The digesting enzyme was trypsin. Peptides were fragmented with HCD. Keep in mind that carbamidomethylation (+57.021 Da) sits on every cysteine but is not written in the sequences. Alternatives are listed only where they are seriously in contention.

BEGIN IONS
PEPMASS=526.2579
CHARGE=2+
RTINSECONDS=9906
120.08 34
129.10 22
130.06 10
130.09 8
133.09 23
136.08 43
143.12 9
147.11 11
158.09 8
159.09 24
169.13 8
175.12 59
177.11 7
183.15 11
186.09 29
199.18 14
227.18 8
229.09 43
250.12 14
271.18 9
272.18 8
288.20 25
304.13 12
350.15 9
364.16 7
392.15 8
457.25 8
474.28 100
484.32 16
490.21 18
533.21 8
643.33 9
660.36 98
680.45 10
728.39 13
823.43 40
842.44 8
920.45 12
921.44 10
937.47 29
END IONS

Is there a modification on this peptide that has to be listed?
Yes: carbamylation on the N-terminus.

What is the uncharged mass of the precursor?
Taking the proton mass 1.00728 off the m/z and then multiplying by 2 gives 1050.501 Da.

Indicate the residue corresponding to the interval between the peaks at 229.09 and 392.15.
Subtraction gives 163.06, which matches the residue mass of tyrosine (Y) (163.06).

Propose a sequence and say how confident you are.
1. [Carbamyl]-ANYWWLR, 99%

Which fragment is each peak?
Y immonium (136.08), y1-NH3 (158.09), W immonium (159.09), y1 (175.12), b2 (229.09), y2-NH3 (271.18), y2 (288.20), internal-YW (350.15), a3 (364.16), b3 (392.15), y3-NH3 (457.25), y3 (474.28), y4-NH3 (643.33), y4 (660.36), y5 (823.43), y6-NH3 (920.45), y6 (937.47)

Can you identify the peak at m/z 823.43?
m/z 823.43 is labelled y5, which refers to the last 5 residues (YWWLR), charge 1+.

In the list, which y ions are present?
y1, y2, y3, y4, y5 and y6.

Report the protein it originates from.
Bifunctional purine biosynthesis protein ATIC (ATIC, P31939), residues 462 to 468.